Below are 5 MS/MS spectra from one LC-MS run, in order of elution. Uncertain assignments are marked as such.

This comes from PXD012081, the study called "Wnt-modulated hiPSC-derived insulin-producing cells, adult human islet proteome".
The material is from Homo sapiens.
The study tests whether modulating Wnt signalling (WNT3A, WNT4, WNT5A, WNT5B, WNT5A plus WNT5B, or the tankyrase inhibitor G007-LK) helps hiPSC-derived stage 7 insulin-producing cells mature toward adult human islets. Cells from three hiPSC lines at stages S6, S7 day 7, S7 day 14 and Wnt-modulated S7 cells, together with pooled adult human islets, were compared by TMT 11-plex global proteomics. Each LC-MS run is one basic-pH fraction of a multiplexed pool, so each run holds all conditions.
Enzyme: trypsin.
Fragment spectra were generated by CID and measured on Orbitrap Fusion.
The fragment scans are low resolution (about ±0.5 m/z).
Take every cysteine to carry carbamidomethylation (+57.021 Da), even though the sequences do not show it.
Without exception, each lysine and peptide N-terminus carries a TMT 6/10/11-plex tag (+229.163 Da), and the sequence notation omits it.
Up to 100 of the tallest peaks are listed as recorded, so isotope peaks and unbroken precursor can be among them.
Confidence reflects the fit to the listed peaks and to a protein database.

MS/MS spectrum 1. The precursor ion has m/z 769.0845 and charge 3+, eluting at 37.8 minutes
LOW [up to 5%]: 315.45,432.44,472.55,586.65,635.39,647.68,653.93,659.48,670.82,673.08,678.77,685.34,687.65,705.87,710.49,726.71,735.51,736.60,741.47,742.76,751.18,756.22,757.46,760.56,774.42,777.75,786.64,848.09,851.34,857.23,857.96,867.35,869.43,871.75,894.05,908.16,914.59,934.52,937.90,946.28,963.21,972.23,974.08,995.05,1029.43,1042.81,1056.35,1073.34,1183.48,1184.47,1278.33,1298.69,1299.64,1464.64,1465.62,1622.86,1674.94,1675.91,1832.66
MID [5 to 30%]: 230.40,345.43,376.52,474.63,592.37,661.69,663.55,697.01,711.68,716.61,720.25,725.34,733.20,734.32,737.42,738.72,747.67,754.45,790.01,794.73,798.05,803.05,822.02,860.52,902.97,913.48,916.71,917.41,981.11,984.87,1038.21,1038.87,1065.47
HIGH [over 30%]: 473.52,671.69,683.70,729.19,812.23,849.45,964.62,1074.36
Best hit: N(+0.98)SCAADDKATEPLPK (secure)
Annotation:
| m/z | ion |
|---|---|
| 345.43 | b_1 |
| 376.52 | y_1 |
| 473.52 | y_2 |
| 474.63 | y_2 iso1 |
| 586.65 | y_3 |
| 592.37 | b_3 |
| 661.69 | b_8^2+ |
| 663.55 | b_4 |
| 671.69 | y_8^2+ |
| 683.70 | y_4 |
| 697.01 | b_9^2+ |
| 716.61 | b_5-H2O |
| 720.25 | y_9-H2O^2+ |
| 729.19 | y_9^2+ |
| 734.32 | b_5 |
| 735.51 | b_5 iso1 |
| 738.72 | b_10-H2O^2+ |
| 747.67 | b_10^2+ |
| 777.75 | y_10-H2O^2+ |
| 786.64 | y_10^2+ |
| 794.73 | y_5-H2O |
| 803.05 | b_11-H2O^2+ |
| 812.23 | b_11^2+ |
| 822.02 | y_11^2+ |
| 849.45 | b_6 |
| 857.96 | y_12^2+ |
| 860.52 | b_12^2+ |
| 908.16 | b_13-H2O^2+ |
| 913.48 | y_6 |
| 914.59 | y_6 iso1 |
| 917.41 | b_13^2+ |
| 937.90 | y_13^2+ |
| 964.62 | b_7 |
| 972.23 | y_14-H2O^2+ |
| 981.11 | y_14^2+ |
| 984.87 | y_7 |
| 1622.86 | b_11 |

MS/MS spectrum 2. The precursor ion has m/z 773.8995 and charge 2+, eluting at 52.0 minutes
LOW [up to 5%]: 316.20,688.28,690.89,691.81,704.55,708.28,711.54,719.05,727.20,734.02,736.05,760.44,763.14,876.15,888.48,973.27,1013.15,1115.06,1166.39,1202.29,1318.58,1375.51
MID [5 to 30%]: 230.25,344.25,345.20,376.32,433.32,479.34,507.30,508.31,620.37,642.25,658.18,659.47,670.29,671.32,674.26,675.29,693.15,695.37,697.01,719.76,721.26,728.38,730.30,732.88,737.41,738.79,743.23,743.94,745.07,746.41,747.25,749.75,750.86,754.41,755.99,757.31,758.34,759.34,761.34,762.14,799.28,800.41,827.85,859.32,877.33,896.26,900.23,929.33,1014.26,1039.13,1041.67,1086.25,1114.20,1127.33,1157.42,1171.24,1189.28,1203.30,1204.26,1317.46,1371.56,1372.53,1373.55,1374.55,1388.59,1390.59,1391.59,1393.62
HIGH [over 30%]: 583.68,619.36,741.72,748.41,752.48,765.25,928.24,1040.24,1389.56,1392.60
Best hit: NYYEQ(+0.98)WGK (secure)
Annotation:
| m/z | ion |
|---|---|
| 316.20 | a_1 |
| 344.25 | b_1 |
| 376.32 | y_1 |
| 433.32 | y_2 |
| 479.34 | a_2 |
| 507.30 | b_2 |
| 508.31 | b_2 iso1 |
| 619.36 | y_3 |
| 620.37 | y_3 iso1 |
| 642.25 | a_3 |
| 670.29 | b_3 |
| 671.32 | b_3 iso1 |
| 748.41 | y_4 |
| 765.25 | prec-H2O^2+ |
| 799.28 | b_4 |
| 800.41 | b_4 iso1 |
| 859.32 | y_5-H2O |
| 877.33 | y_5 |
| 928.24 | b_5 |
| 929.33 | b_5 iso1 |
| 1040.24 | y_6 |
| 1114.20 | b_6 |
| 1115.06 | b_6 iso1 |
| 1171.24 | b_7 |
| 1203.30 | y_7 |
| 1204.26 | y_7 iso1 |

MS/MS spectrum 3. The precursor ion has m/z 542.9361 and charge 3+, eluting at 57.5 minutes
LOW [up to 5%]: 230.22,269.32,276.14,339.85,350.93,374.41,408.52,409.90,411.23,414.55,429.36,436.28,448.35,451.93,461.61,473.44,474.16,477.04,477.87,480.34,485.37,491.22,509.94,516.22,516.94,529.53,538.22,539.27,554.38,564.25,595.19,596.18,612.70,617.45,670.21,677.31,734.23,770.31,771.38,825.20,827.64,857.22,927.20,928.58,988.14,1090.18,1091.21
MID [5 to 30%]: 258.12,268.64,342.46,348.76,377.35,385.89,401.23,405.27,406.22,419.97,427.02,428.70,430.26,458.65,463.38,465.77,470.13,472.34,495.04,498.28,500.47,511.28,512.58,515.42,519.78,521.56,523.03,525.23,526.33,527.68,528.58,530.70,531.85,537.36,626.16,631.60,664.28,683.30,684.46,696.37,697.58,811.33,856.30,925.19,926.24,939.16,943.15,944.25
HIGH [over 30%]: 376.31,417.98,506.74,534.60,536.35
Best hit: M(+15.99)AFTCSFCK picked at isotope +1 (secure)
Annotation:
| m/z | ion |
|---|---|
| 268.64 | y_2^2+ |
| 342.46 | y_3^2+ |
| 348.76 | b_4^2+ |
| 376.31 | y_1 |
| 385.89 | y_4^2+ |
| 448.35 | b_2 |
| 463.38 | b_6-H2O^2+ |
| 465.77 | y_5^2+ |
| 472.34 | b_6^2+ |
| 536.35 | y_2 |
| 537.36 | y_2 iso1 |
| 626.16 | b_8^2+ |
| 683.30 | y_3 |
| 684.46 | y_3 iso1 |
| 696.37 | b_4 |
| 770.31 | y_4 |
| 856.30 | b_5 |
| 857.22 | b_5 iso1 |

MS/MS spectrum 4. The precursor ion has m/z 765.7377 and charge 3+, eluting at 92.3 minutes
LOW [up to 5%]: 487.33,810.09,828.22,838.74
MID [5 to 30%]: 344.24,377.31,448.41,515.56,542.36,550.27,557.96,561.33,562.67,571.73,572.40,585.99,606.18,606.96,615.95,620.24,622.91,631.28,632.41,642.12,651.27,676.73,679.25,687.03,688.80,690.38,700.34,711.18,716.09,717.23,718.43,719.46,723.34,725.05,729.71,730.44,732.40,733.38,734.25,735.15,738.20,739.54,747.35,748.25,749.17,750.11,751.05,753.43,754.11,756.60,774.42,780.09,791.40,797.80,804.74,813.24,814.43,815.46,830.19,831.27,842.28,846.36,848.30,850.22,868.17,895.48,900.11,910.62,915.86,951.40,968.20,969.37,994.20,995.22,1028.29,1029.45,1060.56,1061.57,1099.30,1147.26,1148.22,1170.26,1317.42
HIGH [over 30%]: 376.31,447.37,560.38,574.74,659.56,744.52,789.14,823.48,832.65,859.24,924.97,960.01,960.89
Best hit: NPDGSLSQAAMM(+15.99)QSALAK picked at isotope +1 (favoured); NPDGSLSQAAM(+15.99)MQSALAK picked at isotope +1 (outside chance)
Annotation (best match):
| m/z | ion |
|---|---|
| 344.24 | b_1 |
| 376.31 | y_1 |
| 377.31 | y_1 iso1 |
| 447.37 | y_2 |
| 448.41 | y_2 iso1 |
| 542.36 | y_3-H2O |
| 550.27 | b_9^2+ |
| 560.38 | y_3 |
| 561.33 | y_3 iso1 |
| 585.99 | b_10^2+ |
| 631.28 | y_4 |
| 632.41 | y_4 iso1 |
| 651.27 | b_11^2+ |
| 700.34 | b_5 |
| 718.43 | y_5 |
| 719.46 | y_5 iso1 |
| 725.05 | b_12^2+ |
| 732.40 | y_12-H2O^2+ |
| 789.14 | b_13^2+ |
| 823.48 | b_14-H2O^2+ |
| 832.65 | b_14^2+ |
| 868.17 | b_15^2+ |
| 960.01 | b_17^2+ |

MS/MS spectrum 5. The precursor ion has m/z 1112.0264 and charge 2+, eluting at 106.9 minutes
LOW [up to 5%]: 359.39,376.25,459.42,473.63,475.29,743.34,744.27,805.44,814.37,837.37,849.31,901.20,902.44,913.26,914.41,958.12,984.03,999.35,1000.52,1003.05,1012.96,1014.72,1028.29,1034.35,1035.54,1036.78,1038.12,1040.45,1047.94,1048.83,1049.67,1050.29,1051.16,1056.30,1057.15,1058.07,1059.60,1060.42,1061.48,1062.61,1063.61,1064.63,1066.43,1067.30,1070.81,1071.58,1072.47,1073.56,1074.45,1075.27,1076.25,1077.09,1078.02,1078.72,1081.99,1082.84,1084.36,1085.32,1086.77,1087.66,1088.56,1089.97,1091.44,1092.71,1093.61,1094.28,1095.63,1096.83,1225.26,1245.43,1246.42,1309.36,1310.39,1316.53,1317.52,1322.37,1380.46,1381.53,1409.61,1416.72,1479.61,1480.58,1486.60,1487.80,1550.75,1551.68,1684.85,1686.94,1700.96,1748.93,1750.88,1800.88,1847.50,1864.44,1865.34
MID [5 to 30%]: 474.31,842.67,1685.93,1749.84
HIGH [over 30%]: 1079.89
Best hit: EDPTAVACTFSCM(+15.99)MK picked at isotope +1 (uncertain); EDPTAVACTFSCMM(+15.99)K picked at isotope +1 (outside chance)
Annotation (best match):
| m/z | ion |
|---|---|
| 474.31 | b_2 |
| 475.29 | b_2 iso1 |
| 743.34 | b_5 |
| 744.27 | b_5 iso1 |
| 842.67 | b_6 |
| 1380.46 | y_9 |
| 1748.93 | y_13 |